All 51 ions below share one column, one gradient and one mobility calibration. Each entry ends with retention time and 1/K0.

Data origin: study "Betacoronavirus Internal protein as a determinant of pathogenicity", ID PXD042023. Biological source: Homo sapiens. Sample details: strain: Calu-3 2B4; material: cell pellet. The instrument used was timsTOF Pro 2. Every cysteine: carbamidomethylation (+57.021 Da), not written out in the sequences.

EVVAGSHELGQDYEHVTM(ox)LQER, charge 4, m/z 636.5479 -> 1/K0 0.872, RT 31.6 min
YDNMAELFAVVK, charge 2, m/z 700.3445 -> 1/K0 0.968, RT 47.8 min
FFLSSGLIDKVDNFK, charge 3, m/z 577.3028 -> 1/K0 0.851, RT 46.1 min
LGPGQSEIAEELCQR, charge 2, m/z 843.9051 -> 1/K0 1.064, RT 35.3 min
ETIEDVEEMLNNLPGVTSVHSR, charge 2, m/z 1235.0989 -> 1/K0 1.319, RT 51.2 min
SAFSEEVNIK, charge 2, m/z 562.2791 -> 1/K0 0.863, RT 28.2 min
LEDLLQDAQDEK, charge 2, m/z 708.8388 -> 1/K0 0.954, RT 33.9 min
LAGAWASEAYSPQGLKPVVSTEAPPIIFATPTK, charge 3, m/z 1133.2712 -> 1/K0 1.113, RT 49.1 min
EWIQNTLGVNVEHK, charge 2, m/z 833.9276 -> 1/K0 1.095, RT 35.2 min
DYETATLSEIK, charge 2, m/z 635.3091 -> 1/K0 0.939, RT 34.5 min
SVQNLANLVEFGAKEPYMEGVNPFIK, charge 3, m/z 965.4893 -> 1/K0 1.053, RT 51.4 min
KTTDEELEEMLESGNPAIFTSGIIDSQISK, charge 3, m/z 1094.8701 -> 1/K0 1.078, RT 53.3 min
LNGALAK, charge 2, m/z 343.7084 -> 1/K0 0.701, RT 11.9 min
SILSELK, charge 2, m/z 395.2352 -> 1/K0 0.766, RT 31.7 min
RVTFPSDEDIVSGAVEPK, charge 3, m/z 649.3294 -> 1/K0 0.943, RT 37.1 min
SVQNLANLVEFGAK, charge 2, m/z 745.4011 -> 1/K0 0.998, RT 44.2 min
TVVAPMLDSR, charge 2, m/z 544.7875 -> 1/K0 0.855, RT 30.3 min
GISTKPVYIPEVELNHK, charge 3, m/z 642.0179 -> 1/K0 0.925, RT 34.0 min
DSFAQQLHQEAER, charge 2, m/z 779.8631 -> 1/K0 1.016, RT 25.2 min
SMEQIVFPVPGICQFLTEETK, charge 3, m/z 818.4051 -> 1/K0 0.912, RT 55.5 min
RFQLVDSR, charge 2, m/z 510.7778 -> 1/K0 0.828, RT 19.1 min
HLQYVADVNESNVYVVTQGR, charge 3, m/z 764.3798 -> 1/K0 1.020, RT 36.4 min
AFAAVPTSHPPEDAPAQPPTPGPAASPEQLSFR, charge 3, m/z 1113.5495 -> 1/K0 1.135, RT 39.8 min
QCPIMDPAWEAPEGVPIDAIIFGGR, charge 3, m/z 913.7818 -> 1/K0 1.059, RT 55.7 min
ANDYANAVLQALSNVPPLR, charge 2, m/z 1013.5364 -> 1/K0 1.172, RT 53.7 min
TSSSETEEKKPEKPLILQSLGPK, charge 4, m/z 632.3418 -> 1/K0 0.906, RT 26.5 min
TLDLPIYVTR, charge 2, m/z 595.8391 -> 1/K0 0.904, RT 42.7 min
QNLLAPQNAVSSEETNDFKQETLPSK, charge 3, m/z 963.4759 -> 1/K0 1.117, RT 37.1 min
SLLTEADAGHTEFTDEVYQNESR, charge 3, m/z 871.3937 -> 1/K0 0.969, RT 38.7 min
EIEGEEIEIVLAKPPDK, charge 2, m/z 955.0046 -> 1/K0 1.195, RT 40.5 min
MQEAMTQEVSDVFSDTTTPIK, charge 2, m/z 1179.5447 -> 1/K0 1.275, RT 45.7 min
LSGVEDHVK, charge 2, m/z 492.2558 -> 1/K0 0.829, RT 12.2 min
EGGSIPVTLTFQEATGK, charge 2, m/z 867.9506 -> 1/K0 1.068, RT 41.7 min
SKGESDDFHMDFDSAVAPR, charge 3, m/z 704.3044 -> 1/K0 0.927, RT 33.4 min
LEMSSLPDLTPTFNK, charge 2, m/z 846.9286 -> 1/K0 1.062, RT 45.3 min
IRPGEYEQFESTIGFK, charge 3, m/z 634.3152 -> 1/K0 0.823, RT 38.8 min
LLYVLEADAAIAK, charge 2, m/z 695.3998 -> 1/K0 1.060, RT 44.8 min
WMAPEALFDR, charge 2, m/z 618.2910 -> 1/K0 0.902, RT 44.3 min
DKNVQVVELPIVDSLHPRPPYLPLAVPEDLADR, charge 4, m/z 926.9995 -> 1/K0 1.069, RT 51.5 min
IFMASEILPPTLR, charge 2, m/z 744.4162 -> 1/K0 1.012, RT 48.7 min
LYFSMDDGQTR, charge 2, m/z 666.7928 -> 1/K0 0.942, RT 33.9 min
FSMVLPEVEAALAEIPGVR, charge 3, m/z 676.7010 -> 1/K0 0.940, RT 57.2 min
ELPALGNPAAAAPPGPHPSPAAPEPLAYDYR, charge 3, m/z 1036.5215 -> 1/K0 1.035, RT 42.3 min
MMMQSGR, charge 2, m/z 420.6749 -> 1/K0 0.744, RT 11.3 min
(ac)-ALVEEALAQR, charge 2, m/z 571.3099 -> 1/K0 0.907, RT 40.6 min
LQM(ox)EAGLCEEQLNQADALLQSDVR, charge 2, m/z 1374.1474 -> 1/K0 1.375, RT 44.7 min
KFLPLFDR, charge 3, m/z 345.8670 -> 1/K0 0.724, RT 37.5 min
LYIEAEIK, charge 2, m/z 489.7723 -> 1/K0 0.832, RT 32.2 min
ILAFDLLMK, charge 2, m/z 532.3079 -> 1/K0 0.871, RT 50.5 min
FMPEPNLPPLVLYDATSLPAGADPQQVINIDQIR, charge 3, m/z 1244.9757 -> 1/K0 1.194, RT 56.0 min
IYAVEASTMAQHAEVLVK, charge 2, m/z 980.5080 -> 1/K0 1.299, RT 38.9 min